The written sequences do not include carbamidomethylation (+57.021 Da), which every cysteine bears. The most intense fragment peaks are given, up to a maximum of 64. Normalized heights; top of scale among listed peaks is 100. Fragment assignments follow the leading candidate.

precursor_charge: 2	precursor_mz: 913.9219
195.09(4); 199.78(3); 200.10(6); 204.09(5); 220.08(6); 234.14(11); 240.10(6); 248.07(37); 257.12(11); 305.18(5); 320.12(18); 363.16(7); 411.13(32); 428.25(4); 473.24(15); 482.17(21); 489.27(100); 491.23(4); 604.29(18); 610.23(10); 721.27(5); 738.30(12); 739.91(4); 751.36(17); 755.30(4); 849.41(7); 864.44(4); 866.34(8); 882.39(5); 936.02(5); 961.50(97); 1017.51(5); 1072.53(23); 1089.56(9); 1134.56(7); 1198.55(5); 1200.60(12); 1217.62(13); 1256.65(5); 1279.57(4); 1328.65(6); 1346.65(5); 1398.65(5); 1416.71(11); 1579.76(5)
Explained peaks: 234.14 -> y2 | 305.18 -> y3 | 489.27 -> y5 | 604.29 -> y6 | 751.36 -> y7 | 864.44 -> y8 | 961.50 -> y9 | 1089.56 -> y10 | 1217.62 -> y11 | 1416.71 -> y13 | 1579.76 -> y14 | 248.07 -> b2 | 411.13 -> b3 | 482.17 -> b4 | 610.23 -> b5 | 866.34 -> b7 | 1072.53 -> y10-NH3 | 1200.60 -> y11-NH3 | 1328.65 -> y12-NH3 | 220.08 -> a2 | 200.10 -> int AQ | 257.12 -> int QQ | 363.16 -> int YAQ | 473.24 -> int PIFD | 491.23 -> int YAQQ
Proposed sequence: SCYAQQQPIFDPSASK - firm
Molecular formula: C79H119N21O27S
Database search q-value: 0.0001
Order not fixed by the main ion series: S1-C2, P12-S13, S15-K16

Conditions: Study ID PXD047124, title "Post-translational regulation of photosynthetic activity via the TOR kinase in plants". This one is from Nicotiana benthamiana. The sample: material: leaf; treatment: biotin labelling; time: 2 h; extract: streptavidin enrichment of biotinylated proteins. Protein digestion was performed with trypsin. The instrument in this experiment was Q Exactive; ions were fragmented by HCD.